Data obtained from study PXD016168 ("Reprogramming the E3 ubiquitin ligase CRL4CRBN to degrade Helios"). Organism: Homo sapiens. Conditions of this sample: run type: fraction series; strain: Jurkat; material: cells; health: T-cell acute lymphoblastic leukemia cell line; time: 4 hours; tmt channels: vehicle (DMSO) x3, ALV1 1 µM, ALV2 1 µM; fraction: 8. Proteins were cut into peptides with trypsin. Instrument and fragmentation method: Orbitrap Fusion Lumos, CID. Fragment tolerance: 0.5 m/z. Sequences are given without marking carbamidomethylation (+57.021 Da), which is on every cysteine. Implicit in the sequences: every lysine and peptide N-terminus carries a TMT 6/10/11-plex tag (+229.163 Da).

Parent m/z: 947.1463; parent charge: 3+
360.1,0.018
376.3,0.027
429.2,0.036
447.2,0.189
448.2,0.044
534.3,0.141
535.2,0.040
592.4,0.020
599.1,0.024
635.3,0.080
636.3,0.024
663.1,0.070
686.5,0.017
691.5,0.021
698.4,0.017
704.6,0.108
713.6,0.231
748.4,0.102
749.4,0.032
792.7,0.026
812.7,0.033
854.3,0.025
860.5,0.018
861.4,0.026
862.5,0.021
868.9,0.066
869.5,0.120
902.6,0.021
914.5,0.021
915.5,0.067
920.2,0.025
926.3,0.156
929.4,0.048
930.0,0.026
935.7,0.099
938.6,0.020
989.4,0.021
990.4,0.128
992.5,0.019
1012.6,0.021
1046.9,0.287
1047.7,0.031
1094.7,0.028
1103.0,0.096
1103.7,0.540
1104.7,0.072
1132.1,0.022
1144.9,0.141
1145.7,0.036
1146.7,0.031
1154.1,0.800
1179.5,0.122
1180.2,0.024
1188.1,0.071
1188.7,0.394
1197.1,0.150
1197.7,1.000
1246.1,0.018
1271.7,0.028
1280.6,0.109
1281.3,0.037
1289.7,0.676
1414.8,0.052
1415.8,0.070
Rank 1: FAGQNQHPSGATPTLNQLLTSPSPM[Oxidation]
Match probability: 0.99
Formula: C120[13C]4H196N33[15N]O40S; Error: -0.1 ppm; Cleavages seen: 11 of 24; Peptide ends: one end was not made by the enzyme; Order taken from the database: F1-H7, P8-T12, P13-T14, P22-S23, P24-M25
Ion assignments: y4+ 447.2 | y5+ 534.3 | y6+ 635.3 | y7+ 748.4 | y8+ 861.4 | y9+ 989.4 | y10+ 1103.7 | y13+ 1414.8 | b7+ 1012.6 | b12++ 713.6 | b14++ 812.7 | b16++ 926.3 | b17++ 990.4 | b19++ 1103.0 | b23++ 1289.7 | y4-H2O+ 429.2 | b12-H2O++ 704.6 | b20-H2O++ 1144.9 | b18++ or y20++ 1046.9 | b23-H2O++ or b23-NH3++ 1280.6 | y5+ iso1 535.2 | y6+ iso1 636.3 | y7+ iso1 749.4 | y10+ iso1 1104.7